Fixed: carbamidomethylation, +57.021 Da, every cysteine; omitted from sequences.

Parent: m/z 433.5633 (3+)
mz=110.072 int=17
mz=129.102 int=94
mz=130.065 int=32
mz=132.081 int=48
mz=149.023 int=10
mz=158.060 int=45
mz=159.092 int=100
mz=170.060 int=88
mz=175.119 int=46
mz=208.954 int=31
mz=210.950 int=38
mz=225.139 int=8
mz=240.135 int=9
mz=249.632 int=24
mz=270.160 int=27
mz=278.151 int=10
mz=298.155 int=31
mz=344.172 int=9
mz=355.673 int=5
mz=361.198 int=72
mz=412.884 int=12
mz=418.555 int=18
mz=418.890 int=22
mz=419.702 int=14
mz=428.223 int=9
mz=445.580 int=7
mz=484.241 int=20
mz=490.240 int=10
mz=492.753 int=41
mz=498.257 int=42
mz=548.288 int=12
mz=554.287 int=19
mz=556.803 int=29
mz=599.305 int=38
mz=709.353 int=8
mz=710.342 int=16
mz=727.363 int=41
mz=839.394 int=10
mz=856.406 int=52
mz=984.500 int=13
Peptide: WKKEQTHWR (near certain, 99%)
Chemical formula: C60H87N19O14
Calculated mass: 1297.6680 Da
Precursor mass error: +0.1 ppm
Explained intensity: 54%
Cleavages seen: 8 of 8
Precursor neutral mass: 1297.668 Da
Order taken from the database: none
Interpreted peaks: W immonium = 159.092, y2 = 361.198, y6 = 856.406, y1 = 175.119, y3 = 498.257, y5 = 727.363, y7^2 = 492.753, y4 = 599.305, b2-NH3 = 298.155, y8^2 = 556.803, y3^2 = 249.632, y7-NH3^2 = 484.241, H immonium = 110.072, y5-NH3 = 710.342, y6-H2O^2 = 419.702, y7 = 984.500, y8-NH3^2 = 548.288, b4-NH3^2 = 278.151, y2-NH3 = 344.172, y5-H2O = 709.353, y5-NH3^2 = 355.673

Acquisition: Source species: Homo sapiens. The protease used was trypsin. Fragmentation mode: HCD.